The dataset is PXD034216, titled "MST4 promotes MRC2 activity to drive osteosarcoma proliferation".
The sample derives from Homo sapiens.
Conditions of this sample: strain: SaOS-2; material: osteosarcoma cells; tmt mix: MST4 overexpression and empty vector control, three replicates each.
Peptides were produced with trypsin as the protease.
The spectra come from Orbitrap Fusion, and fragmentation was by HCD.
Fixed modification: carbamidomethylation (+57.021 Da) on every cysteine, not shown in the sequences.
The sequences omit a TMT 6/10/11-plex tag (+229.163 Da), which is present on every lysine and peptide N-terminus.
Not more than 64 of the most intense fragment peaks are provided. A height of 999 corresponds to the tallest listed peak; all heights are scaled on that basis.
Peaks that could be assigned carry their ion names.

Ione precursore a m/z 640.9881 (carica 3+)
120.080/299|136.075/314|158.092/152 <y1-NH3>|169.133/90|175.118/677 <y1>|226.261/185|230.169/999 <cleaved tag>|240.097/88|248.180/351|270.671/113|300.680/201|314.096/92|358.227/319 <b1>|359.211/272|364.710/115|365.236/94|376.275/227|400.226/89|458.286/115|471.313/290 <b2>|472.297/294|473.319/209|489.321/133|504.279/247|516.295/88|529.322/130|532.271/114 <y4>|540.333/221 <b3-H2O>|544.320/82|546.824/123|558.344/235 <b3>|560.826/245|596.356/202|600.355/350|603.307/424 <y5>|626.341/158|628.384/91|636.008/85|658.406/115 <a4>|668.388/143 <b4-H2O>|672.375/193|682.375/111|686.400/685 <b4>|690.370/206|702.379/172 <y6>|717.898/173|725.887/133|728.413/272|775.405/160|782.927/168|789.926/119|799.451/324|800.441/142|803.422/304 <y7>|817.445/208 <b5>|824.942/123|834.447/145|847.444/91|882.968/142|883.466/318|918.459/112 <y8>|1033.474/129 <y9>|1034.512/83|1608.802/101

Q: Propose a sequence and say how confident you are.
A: QISQMADDTVAELDR, probability 99%